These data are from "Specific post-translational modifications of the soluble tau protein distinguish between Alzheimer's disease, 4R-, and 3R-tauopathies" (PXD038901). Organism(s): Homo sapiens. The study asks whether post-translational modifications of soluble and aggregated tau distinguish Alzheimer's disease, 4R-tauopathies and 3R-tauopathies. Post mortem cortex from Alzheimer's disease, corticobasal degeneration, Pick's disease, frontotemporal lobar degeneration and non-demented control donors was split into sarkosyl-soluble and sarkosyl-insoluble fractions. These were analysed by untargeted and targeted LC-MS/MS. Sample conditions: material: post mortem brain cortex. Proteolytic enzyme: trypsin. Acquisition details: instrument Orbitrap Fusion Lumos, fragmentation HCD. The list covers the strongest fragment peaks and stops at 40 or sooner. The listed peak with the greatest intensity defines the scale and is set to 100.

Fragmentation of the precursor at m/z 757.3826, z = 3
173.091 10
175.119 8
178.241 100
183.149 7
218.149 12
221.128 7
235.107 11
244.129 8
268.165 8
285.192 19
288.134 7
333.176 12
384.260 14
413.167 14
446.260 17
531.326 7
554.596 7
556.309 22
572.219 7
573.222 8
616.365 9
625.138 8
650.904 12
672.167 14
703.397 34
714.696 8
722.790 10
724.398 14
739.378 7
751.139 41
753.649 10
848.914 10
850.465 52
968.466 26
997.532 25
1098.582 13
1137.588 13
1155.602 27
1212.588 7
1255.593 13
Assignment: (carb)-IKVGDPAEDFGTFFSAVIDAK
Estimated confidence: 85%
Not ruled out: something unlisted (prob. 15%)
PTMs: carbamylation on the N-terminus
Theoretical neutral mass: 2269.1267 Da
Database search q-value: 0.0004
Protein's organism: Homo sapiens
Stretches of unproven order: I1-K2, G4-D5, P6-A7, E8-D9, A16-V17, A20-K21
Ion assignments:
218.149	y2 +AK
333.176	y3 +D
446.260	y4 +I
616.365	y6 +AV
703.397	y7 +S
850.465	y8 +F
997.532	y9 +F
1098.582	y10 +T
1155.602	y11 +G
285.192	b2 +(carb)-IK
384.260	b3 +V
556.309	b5 +GD
724.398	b7 +PA
968.466	b9 +ED
1137.588	y11-H2O
848.914	y16-H2O 2+
268.165	b2-NH3
1255.593	b12-H2O
235.107	internal FS
413.167	internal DPAE